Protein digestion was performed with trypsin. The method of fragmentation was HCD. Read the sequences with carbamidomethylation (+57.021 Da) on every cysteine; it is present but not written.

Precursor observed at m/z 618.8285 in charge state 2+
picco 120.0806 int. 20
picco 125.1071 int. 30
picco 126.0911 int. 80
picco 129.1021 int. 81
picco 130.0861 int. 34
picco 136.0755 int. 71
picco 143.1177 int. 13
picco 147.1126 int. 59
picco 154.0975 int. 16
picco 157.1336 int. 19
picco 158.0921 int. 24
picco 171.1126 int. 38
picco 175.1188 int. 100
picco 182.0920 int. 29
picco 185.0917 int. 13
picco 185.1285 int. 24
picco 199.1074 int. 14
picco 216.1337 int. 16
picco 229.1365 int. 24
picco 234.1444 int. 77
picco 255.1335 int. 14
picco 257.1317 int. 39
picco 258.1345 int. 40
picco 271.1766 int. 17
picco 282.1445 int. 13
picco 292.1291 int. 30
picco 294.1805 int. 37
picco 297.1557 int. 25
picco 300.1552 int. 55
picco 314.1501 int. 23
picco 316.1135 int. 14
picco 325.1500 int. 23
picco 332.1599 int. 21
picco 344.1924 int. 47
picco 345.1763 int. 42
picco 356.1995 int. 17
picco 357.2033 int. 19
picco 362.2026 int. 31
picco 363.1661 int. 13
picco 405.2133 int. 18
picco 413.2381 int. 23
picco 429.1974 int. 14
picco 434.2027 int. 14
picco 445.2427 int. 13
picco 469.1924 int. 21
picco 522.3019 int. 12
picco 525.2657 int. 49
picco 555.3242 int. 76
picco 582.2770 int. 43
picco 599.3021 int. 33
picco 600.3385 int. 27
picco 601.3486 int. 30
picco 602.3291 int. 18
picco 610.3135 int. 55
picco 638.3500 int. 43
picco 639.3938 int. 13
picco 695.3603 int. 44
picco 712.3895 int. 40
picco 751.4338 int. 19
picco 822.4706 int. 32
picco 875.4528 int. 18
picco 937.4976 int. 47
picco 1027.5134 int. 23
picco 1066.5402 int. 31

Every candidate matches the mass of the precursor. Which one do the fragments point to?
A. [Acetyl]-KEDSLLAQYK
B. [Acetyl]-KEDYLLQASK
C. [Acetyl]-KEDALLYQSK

Answer: C

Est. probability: 0.99
Ions assigned:
ion	m/z
y1	147.1126
y2	234.1444
y3	362.2026
y4	525.2657
y5	638.3500
y6	751.4338
y7	822.4706
y8	937.4976
y9	1066.5402
b1	171.1126
b2	300.1552
b5	599.3021
b6	712.3895
b7	875.4528
y1-H2O	129.1021
y1-NH3	130.0861
y2-H2O	216.1337
y3-H2O	344.1924
y3-NH3	345.1763
b2-H2O	282.1445
b4-NH3	469.1924
b5-NH3	582.2770
b6-NH3	695.3603
a1	143.1177
parent-NH3++	610.3135
int. AL-CO	157.1336
int. AL	185.1285
int. YQ	292.1291
int. EDA	316.1135
int. LYQ	405.2133
int. DALL	413.2381
int. EDAL	429.1974
immonium Y	136.0755